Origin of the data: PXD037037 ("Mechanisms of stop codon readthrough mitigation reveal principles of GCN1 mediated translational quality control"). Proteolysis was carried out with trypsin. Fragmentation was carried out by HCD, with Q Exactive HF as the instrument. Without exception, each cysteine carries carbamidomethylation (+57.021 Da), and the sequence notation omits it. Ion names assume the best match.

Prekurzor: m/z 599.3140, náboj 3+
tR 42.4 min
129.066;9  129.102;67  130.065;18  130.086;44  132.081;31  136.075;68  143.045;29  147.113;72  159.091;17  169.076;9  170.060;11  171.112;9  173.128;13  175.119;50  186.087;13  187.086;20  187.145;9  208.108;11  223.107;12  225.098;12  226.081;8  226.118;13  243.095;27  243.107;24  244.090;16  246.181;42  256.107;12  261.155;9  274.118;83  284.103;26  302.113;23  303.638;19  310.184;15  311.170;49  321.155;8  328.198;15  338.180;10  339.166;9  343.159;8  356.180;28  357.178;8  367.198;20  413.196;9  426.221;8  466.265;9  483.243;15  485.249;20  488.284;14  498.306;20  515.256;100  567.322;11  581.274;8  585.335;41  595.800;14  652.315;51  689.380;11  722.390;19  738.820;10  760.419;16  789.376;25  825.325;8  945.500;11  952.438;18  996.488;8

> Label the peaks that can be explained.
y1 147.11
y2 246.18
y6 689.38
y7 760.42
y9 945.50
b4 498.31
b5 585.34
b6 722.39
b7²⁺ 426.22
b8²⁺ 483.24
y1-H2O 129.10
y1-NH3 130.09
b5-H2O 567.32
b11-H2O²⁺ 595.80
internal-LSH 338.18
internal-LND 343.16

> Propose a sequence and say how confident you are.
RDLLSHENAATLNDVK (confidence 0.99)
Another precursor seems to contribute: DWQSYYYHHPQDR, 3+, precursor 598.93. Ions: y1 175.12, b2 302.11, y4 515.26, y5 652.32, y6 789.38, y7 952.44